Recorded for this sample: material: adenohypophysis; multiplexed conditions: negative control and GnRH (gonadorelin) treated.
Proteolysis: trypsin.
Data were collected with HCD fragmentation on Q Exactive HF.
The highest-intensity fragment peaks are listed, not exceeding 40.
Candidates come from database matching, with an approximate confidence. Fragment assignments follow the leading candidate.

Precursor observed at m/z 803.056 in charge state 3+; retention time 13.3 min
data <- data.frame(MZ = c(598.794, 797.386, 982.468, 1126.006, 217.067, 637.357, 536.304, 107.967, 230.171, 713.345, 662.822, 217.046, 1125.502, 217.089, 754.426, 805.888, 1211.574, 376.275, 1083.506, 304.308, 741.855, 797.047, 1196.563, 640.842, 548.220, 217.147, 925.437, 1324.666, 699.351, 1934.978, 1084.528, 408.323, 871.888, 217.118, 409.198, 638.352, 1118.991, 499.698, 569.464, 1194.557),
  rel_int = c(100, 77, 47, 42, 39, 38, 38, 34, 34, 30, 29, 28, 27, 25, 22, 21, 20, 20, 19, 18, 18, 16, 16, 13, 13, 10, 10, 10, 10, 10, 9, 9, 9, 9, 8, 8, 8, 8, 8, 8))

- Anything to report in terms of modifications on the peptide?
  Yes. Modification entry: a TMT 6/10/11-plex tag on the N-terminus, a TMT 6/10/11-plex tag on K1, carbamidomethylation on C2, carbamidomethylation on C4, carbamidomethylation on C11, carbamidomethylation on C13 and a TMT 6/10/11-plex tag on K14.

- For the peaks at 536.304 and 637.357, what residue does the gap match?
  The gap equals 101.053 and corresponds to threonine (T), which has a residue mass of 101.048.

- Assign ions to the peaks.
  230.171 -> intact tag, 376.275 -> y1, 536.304 -> y2, 598.794 -> b6^2+, 637.357 -> y3, 662.822 -> b7^2+, 713.345 -> b8^2+, 741.855 -> b9^2+, 797.047 -> parent-H2O^3+, 797.386 -> y4, 805.888 -> b10^2+, 925.437 -> y5, 982.468 -> y6, 1083.506 -> y7, 1194.557 -> y8-NH3, 1196.563 -> b6, 1211.574 -> y8

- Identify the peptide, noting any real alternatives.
  (tmt)-K(tmt)C(cam)SC(cam)SDQTGQC(cam)TC(cam)K(tmt)
ID confidence: firm
Alternative assignments: none

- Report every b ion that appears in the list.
  b6, b7, b8, b9 and b10.

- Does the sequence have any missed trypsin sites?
  Uncut after K1; total 1.

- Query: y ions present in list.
  y1, y2, y3, y4, y5, y6, y7 and y8.

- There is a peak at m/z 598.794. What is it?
  The peak at m/z 598.794 is b6^2+: the first 6 residues (KCSCSD), charge 2+.